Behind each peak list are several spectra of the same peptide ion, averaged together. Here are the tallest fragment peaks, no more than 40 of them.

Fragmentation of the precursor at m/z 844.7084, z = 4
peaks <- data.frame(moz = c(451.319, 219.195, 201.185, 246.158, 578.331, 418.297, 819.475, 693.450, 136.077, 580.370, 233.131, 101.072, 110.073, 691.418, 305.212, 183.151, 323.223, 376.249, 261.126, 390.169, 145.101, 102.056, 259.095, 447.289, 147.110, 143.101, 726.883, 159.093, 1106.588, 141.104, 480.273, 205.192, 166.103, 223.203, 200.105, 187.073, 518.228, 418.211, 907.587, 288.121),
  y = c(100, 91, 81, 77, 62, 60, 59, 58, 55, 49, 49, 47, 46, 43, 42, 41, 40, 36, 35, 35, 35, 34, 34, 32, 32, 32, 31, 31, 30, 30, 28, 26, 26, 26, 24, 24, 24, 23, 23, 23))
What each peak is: 101.072 imm. Q; 102.056 imm. E; 136.077 imm. Y; 288.121 internal TGE; 305.212 intact tag; 376.249 b(1); 390.169 internal PYE; 418.211 internal AQFA; 447.289 b(2); 451.319 y(1); 518.228 internal PYEQ; 578.331 b(3); 580.370 y(2); 691.418 b(4); 693.450 y(3); 819.475 b(5); 907.587 y(5); 1106.588 b(8)
Suggested sequence: (+304.21)-AAMLQTGEAQFAFPIPYEQATLLEK(+304.21)
Confidence: good
Explained intensity: 46%
Backbone bonds with an ion: 10 of 24
Source protein: Glutathione-binding protein GsiB (gsiB, P75797)
Position in protein: 230-254

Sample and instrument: The sample was obtained from Escherichia coli. Fragmentation: HCD.